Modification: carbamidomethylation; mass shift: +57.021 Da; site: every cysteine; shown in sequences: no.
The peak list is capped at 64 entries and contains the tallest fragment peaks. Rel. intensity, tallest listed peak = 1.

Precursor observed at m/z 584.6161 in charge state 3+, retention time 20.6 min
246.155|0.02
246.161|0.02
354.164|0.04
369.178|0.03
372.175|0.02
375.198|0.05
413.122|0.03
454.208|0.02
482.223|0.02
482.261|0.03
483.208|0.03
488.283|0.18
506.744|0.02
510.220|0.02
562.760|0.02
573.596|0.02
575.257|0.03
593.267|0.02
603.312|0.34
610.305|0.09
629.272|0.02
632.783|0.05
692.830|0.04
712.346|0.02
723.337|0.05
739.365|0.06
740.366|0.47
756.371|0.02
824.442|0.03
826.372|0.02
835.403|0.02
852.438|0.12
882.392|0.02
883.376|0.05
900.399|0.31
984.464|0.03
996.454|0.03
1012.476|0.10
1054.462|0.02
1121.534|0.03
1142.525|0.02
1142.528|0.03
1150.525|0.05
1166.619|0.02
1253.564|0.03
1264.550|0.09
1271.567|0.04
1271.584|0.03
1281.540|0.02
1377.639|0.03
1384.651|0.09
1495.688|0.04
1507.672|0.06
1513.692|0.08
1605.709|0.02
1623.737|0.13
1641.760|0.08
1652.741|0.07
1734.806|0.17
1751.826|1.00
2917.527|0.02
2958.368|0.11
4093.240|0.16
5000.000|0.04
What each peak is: no ion series assigned
Possible peptides: unknown
Observed mass: 1750.826 Da

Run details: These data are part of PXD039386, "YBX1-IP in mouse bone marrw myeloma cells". Taxonomy: Mus musculus. The sample: material: bone marrow myeloma cells; treatment: immunoprecipitation with anti-YBX1 antibody; extract: YBX1 immunoprecipitate, in-gel trypsin digest. Protease: trypsin. Instrument: Q Exactive HF (fragmentation by CID).